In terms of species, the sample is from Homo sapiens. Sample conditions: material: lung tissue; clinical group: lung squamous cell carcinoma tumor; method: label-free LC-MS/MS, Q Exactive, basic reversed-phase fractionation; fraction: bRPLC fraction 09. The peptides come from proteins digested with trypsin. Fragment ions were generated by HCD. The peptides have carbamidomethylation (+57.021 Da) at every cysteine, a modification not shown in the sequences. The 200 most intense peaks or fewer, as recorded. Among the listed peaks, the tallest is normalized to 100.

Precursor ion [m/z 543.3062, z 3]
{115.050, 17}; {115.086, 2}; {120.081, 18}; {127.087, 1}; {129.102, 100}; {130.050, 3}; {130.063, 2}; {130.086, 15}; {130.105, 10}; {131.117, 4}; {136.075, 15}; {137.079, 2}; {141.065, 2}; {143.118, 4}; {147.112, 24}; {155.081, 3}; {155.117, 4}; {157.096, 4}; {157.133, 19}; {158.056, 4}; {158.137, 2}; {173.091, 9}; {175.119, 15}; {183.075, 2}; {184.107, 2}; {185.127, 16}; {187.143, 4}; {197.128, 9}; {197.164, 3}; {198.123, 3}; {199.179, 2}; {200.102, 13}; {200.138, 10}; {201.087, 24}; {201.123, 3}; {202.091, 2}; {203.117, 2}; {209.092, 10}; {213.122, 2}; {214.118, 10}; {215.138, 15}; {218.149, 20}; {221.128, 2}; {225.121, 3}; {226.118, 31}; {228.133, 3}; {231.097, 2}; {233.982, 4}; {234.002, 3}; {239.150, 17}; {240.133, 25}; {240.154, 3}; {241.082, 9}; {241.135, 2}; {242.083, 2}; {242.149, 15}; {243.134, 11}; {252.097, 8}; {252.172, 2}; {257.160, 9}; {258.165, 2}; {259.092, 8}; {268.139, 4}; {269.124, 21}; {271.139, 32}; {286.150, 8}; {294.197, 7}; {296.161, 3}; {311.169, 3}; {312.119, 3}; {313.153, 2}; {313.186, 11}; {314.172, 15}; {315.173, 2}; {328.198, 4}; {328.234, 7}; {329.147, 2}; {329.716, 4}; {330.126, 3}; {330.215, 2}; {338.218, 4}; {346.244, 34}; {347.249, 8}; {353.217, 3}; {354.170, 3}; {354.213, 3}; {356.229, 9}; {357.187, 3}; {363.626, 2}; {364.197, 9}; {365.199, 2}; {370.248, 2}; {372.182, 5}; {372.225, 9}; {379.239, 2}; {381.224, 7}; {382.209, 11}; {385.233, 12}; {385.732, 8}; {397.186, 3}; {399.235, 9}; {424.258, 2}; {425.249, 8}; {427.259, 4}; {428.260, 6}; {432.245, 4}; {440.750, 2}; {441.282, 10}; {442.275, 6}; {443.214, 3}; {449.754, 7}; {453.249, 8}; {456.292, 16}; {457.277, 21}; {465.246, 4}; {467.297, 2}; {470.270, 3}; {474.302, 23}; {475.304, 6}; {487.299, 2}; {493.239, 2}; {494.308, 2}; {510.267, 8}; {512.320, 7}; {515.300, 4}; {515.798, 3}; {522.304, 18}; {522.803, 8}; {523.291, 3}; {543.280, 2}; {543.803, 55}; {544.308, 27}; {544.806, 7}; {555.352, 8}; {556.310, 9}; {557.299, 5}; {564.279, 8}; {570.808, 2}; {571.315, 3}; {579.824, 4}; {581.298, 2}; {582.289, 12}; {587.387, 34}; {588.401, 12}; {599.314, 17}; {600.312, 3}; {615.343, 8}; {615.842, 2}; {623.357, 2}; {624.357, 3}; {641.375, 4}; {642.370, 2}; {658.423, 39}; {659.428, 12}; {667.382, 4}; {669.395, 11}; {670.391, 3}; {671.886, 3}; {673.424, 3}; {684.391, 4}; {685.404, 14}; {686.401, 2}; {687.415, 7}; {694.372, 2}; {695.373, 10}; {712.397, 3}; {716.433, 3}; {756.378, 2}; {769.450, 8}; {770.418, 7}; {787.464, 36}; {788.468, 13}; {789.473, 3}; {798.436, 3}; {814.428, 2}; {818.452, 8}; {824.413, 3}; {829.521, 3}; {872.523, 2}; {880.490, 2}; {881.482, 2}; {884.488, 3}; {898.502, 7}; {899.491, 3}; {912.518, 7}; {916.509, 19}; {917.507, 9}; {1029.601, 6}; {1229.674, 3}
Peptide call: [+43.0058]-NKLAELEEALQKAK
Assignment confidence: 0.99
Molecular formula: C70H122N20O24
Theoretical neutral mass: 1626.8941 Da
Precursor mass error: +1.6 ppm
Share of listed intensity explained: 47%
Bonds covered: 13 of 13
Protein: Keratin, type II cytoskeletal 5 (KRT5, P13647)
Protein's organism: Homo sapiens
Residues the ladder does not order: none
Matched peaks:
147.112 → y1 +K
218.149 → y2 +A
346.244 → y3 +K
474.302 → y4 +Q
587.387 → y5 +L
294.197 → y5^2
658.423 → y6 +A
329.716 → y6^2
787.464 → y7 +E
916.509 → y8 +E
1029.601 → y9 +L
515.300 → y9^2
579.824 → y10^2 +E
1229.674 → y11 +A
615.343 → y11^2
671.886 → y12^2 +L
158.056 → b1 +[+43.0058]-N
286.150 → b2 +K
399.235 → b3 +L
470.270 → b4 +A
599.314 → b5 +E
712.397 → b6 +L
129.102 → y1-H2O
130.086 → y1-NH3
200.138 → y2-H2O
201.123 → y2-NH3
328.234 → y3-H2O
456.292 → y4-H2O
457.277 → y4-NH3
769.450 → y7-H2O
385.233 → y7-H2O^2
898.502 → y8-H2O
899.491 → y8-NH3
449.754 → y8-H2O^2
571.315 → y10-NH3^2
268.139 → b2-H2O
269.124 → b2-NH3
381.224 → b3-H2O
382.209 → b3-NH3
453.249 → b4-NH3
581.298 → b5-H2O
582.289 → b5-NH3
695.373 → b6-NH3
824.413 → b7-NH3
130.063 → a1
442.275 → a4
296.161 → int. LAE-H2O
313.186 → int. ALQ
314.172 → int. LAE
328.198 → int. QKA
441.282 → int. ALQK
443.214 → int. AELE
315.173 → int. LAE M+1
330.215 → y6^2 M+1
347.249 → y3 M+1
385.732 → y7-H2O^2 M+1
475.304 → y4 M+1
515.798 → y9^2 M+1
600.312 → b5 M+1
615.842 → y11^2 M+1
659.428 → y6 M+1
788.468 → y7 M+1
789.473 → y7 M+2
917.507 → y8 M+1